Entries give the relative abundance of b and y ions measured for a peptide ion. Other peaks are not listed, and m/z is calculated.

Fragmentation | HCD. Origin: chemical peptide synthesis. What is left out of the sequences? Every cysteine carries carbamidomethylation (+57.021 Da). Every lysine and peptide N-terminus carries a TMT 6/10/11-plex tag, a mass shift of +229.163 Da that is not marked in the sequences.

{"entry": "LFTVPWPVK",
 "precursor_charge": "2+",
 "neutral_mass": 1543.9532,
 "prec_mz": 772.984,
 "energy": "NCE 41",
 "mz_array": [343.254, 376.276, 475.344, 490.323, 572.397, 591.370, 690.439, 758.476, 787.492, 855.529, 954.597, 973.571, 1202.714],
 "intensity_array": [38, 42, 6, 37, 100, 64, 29, 13, 2, 33, 2, 3, 1],
 "assignment": ["b1", "y1", "y2", "b2", "y3", "b3", "b4", "y4", "b5", "y5", "y6", "b6", "y8"]}

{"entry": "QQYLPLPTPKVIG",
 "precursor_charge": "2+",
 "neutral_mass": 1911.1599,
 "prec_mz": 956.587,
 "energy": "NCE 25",
 "mz_array": [358.229, 486.287, 649.351, 742.502, 762.435, 812.995, 843.550, 859.488, 862.529, 919.071, 940.603, 972.572, 1053.687, 1150.740, 1170.672, 1263.824, 1426.887, 1554.946],
 "intensity_array": [19, 17, 31, 25, 100, 18, 2, 2, 49, 55, 42, 33, 2, 80, 13, 10, 5, 3],
 "assignment": ["b1", "b2", "b3", "y5", "b4", "b10 2+", "y6", "b5", "b11 2+", "b12 2+", "y7", "b6", "y8", "y9", "b8", "y10", "y11", "y12"]}

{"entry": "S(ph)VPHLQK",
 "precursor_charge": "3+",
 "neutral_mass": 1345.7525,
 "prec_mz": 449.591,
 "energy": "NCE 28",
 "mz_array": [252.671, 309.213, 365.678, 376.276, 377.742, 397.169, 422.220, 426.269, 475.803, 486.249, 504.334, 617.418, 730.349],
 "intensity_array": [6, 18, 92, 81, 15, 11, 13, 31, 10, 9, 100, 58, 13],
 "assignment": ["y2 2+", "y3 2+", "b4 2+", "y1", "y4 2+", "b1", "b5 2+", "y5 2+", "y6 2+", "b6 2+", "y2", "y3", "b4"]}

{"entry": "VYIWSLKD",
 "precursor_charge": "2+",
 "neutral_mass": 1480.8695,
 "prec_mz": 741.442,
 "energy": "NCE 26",
 "mz_array": [329.239, 491.303, 492.302, 604.387, 605.386, 674.923, 691.419, 791.465, 877.498, 878.497, 990.582, 991.581, 1153.646],
 "intensity_array": [72, 19, 41, 15, 54, 100, 33, 21, 56, 26, 26, 16, 56],
 "assignment": ["b1", "y2", "b2", "y3", "b3", "b7 2+", "y4", "b4", "y5", "b5", "y6", "b6", "y7"]}

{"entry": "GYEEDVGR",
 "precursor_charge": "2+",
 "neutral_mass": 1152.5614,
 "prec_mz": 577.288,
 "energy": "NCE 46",
 "mz_array": [175.119, 232.140, 287.192, 331.209, 446.236, 450.255, 575.278, 579.298, 704.321, 708.340, 823.367, 867.384],
 "intensity_array": [65, 15, 21, 100, 10, 21, 7, 29, 2, 16, 40, 1],
 "assignment": ["y1", "y2", "b1", "y3", "y4", "b2", "y5", "b3", "y6", "b4", "b5", "y7"]}

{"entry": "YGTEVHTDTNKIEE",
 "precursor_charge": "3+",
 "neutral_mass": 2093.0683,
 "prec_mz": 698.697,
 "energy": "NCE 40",
 "mz_array": [148.060, 393.234, 450.255, 458.740, 509.264, 551.303, 566.777, 617.301, 658.338, 674.323, 680.345, 747.445, 779.414, 861.488, 916.473, 962.536, 1077.562, 1178.610, 1315.669],
 "intensity_array": [1, 8, 5, 13, 8, 15, 9, 1, 2, 3, 100, 6, 53, 5, 2, 8, 7, 9, 1],
 "assignment": ["y1", "b1", "b2", "b6 2+", "b7 2+", "b3", "b8 2+", "b9 2+", "y9 2+", "b10 2+", "b4", "y4", "b5", "y5", "b6", "y6", "y7", "y8", "y9"]}

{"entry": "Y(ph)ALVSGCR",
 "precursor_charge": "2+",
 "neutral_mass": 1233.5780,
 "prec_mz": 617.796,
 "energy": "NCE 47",
 "mz_array": [175.119, 335.150, 392.171, 473.200, 479.203, 544.237, 578.271, 657.321, 691.356, 756.389, 762.393],
 "intensity_array": [100, 10, 13, 55, 25, 71, 10, 63, 9, 12, 13],
 "assignment": ["y1", "y2", "y3", "b1", "y4", "b2", "y5", "b3", "y6", "b4", "y7"]}

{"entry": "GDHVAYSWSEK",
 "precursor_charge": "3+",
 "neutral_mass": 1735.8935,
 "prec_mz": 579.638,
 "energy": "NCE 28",
 "mz_array": [270.142, 296.679, 319.677, 355.195, 376.276, 389.718, 402.219, 433.234, 436.727, 480.243, 505.318, 514.766, 539.278, 550.285, 573.282, 592.350, 616.799, 638.346, 681.320, 709.383, 778.430, 865.462, 872.446, 959.478, 1028.525, 1099.562],
 "intensity_array": [26, 1, 48, 100, 22, 5, 4, 1, 37, 41, 31, 2, 40, 6, 7, 88, 5, 13, 2, 18, 34, 35, 8, 7, 16, 9],
 "assignment": ["b3 2+", "y3 2+", "b4 2+", "b5 2+", "y1", "y4 2+", "b2", "y5 2+", "b6 2+", "b7 2+", "y2", "y6 2+", "b3", "y7 2+", "b8 2+", "y3", "b9 2+", "b4", "b10 2+", "b5", "y4", "y5", "b6", "b7", "y6", "y7"]}

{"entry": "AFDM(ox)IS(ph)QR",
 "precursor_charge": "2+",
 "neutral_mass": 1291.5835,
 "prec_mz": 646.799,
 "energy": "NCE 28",
 "mz_array": [175.119, 301.207, 303.178, 448.276, 563.303, 710.338, 730.295, 823.422],
 "intensity_array": [40, 21, 44, 5, 100, 10, 4, 5],
 "assignment": ["y1", "b1", "y2", "b2", "b3", "b4", "y5", "b5"]}

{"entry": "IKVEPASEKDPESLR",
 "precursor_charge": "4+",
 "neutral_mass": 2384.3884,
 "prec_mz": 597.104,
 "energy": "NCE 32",
 "mz_array": [175.119, 464.815, 595.696, 601.330, 671.061, 729.393],
 "intensity_array": [5, 18, 100, 45, 9, 14],
 "assignment": ["y1", "b4 2+", "b10 3+", "y5", "b12 3+", "y11 2+"]}

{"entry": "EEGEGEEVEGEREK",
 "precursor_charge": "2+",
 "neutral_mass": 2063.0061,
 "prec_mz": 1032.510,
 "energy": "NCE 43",
 "mz_array": [359.213, 376.276, 488.255, 505.318, 545.277, 661.419, 674.319, 731.341, 780.355, 788.886, 790.462, 847.484, 860.383, 976.526, 989.426, 1075.594, 1088.495, 1217.537, 1390.701, 1576.765],
 "intensity_array": [100, 61, 67, 33, 22, 39, 38, 27, 11, 8, 8, 64, 40, 8, 47, 21, 17, 15, 17, 9],
 "assignment": ["b1", "y1", "b2", "y2", "b3", "y3", "b4", "b5", "b12 2+", "y12 2+", "y4", "y5", "b6", "y6", "b7", "y7", "b8", "b9", "y10", "y12"]}